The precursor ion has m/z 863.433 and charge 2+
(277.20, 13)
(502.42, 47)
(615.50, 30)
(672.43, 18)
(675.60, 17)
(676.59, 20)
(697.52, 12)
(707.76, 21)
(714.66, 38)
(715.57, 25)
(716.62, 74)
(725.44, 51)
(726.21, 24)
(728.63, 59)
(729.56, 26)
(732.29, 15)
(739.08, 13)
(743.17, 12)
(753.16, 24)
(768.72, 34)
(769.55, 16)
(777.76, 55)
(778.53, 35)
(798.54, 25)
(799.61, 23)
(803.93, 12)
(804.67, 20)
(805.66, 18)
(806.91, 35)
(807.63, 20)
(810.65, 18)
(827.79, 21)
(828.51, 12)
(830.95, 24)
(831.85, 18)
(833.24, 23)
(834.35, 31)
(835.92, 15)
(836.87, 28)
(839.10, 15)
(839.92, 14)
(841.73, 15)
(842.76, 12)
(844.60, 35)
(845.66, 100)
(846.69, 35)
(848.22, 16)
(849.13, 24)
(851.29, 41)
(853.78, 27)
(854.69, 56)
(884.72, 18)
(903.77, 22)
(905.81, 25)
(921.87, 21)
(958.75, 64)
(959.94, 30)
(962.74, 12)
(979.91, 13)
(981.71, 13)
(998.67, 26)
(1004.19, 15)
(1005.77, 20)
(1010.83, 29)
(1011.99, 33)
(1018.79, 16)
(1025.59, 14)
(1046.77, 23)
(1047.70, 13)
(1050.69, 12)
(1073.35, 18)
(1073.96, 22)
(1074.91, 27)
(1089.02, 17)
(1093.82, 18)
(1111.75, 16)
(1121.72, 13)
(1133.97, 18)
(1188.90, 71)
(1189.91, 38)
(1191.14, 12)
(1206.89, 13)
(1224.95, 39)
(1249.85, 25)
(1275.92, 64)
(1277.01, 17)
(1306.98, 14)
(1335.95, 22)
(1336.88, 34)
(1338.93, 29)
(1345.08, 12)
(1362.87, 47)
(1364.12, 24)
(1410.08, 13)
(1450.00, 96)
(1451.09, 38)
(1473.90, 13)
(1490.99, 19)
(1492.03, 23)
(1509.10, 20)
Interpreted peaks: 502.42 (y5) | 615.50 (y6) | 728.63 (y7) | 958.75 (y9) | 1073.96 (y10) | 1188.90 (y11) | 1275.92 (y12) | 1362.87 (y13) | 1450.00 (y14) | 768.72 (b7) | 998.67 (b9) | 1111.75 (b10) | 1224.95 (b11) | 1338.93 (b12) | 1410.08 (b13) | 1509.10 (b14) | 1206.89 (b11-H2O) | 1490.99 (b14-H2O) | 1492.03 (b14-NH3) | 854.69 (precursor-H2O 2+) | 729.56 (y7 isotope) | 769.55 (b7 isotope) | 959.94 (y9 isotope) | 1189.91 (y11 isotope) | 1277.01 (y12 isotope) | 1451.09 (y14 isotope)
Proposed peptide: IYSSSDDTELLNAVAK
Estimated confidence: 99%
Mods: none; Formula: C74H120N18O29; Theoretical neutral mass: 1724.8469 Da; Neutral mass: 1724.851 Da

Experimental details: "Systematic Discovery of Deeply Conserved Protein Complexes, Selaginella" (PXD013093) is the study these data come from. The sample material stems from Selaginella moellendorffii. Sample conditions: run type: fraction series; material: green tissue; extract: native protein extract, size exclusion chromatography; fraction: SEC fraction 03. Protease for the digest: trypsin. Source instrument: Orbitrap Fusion Lumos. Low-resolution MS/MS; allow 0.5 m/z on fragment masses.